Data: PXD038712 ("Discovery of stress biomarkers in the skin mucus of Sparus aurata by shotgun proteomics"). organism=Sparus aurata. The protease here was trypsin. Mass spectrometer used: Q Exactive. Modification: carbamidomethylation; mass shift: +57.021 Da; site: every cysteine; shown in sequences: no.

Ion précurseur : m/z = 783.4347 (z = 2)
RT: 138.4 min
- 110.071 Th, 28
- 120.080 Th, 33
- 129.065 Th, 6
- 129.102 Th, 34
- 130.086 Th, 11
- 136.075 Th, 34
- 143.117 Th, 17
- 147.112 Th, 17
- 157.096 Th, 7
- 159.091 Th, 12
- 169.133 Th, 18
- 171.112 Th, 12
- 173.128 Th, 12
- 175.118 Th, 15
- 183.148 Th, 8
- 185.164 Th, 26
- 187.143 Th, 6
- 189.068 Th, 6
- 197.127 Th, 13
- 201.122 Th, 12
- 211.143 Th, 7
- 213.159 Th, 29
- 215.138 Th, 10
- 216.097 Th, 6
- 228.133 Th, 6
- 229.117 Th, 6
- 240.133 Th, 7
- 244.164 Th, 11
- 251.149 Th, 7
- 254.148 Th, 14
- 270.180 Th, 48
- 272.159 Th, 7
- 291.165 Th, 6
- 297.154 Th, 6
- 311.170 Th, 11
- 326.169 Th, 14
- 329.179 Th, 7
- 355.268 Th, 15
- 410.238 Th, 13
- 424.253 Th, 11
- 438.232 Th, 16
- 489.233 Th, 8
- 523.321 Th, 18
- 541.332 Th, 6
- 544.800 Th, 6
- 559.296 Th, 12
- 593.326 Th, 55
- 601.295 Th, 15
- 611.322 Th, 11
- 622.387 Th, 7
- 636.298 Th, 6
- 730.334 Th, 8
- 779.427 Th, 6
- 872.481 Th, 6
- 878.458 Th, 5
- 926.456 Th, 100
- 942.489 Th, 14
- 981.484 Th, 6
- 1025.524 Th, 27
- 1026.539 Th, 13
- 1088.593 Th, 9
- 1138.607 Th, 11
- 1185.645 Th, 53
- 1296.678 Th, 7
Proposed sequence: VGLGTLVPVEYFGSK (almost certain)
Mods: none
Molecular formula: C74H116N16O21
Calculated mass: 1564.8501 Da
Matched intensity: 64%
Protein match: Lysine-specific demethylase (KDM3B, A0A671VC46)
Protein positions: 133-147
Species: Sparus aurata
Precursor neutral mass: 1564.855 Da
Order not shown by the fragments: V1-G2, G4-T5, P8-V9, G13-S14
Fragment annotation: {"120.080": "F immonium", "129.102": "a2", "130.086": "y1-NH3", "136.075": "Y immonium", "143.117": "internal-GL-CO", "147.112": "y1", "157.096": "b2", "169.133": "internal-VP-CO", "171.112": "internal-GL", "185.164": "internal-LV-CO", "187.143": "internal-TL-CO", "197.127": "internal-VP", "201.122": "internal-VE-CO", "213.159": "internal-LV", "215.138": "internal-TL", "228.133": "internal-GLG", "229.117": "internal-VE", "254.148": "internal-LGT-H2O", "270.180": "b3", "272.159": "internal-LGT", "291.165": "y3", "326.169": "internal-PVE", "329.179": "internal-GLGT", "410.238": "b5-H2O", "438.232": "y4", "489.233": "internal-PVEY", "523.321": "b6-H2O", "541.332": "b6", "601.295": "y5", "611.322": "y11-H2O 2+", "622.387": "b7-H2O", "636.298": "internal-PVEYF", "730.334": "y6", "926.456": "y8", "1025.524": "y9", "1138.607": "y10", "1296.678": "y12"}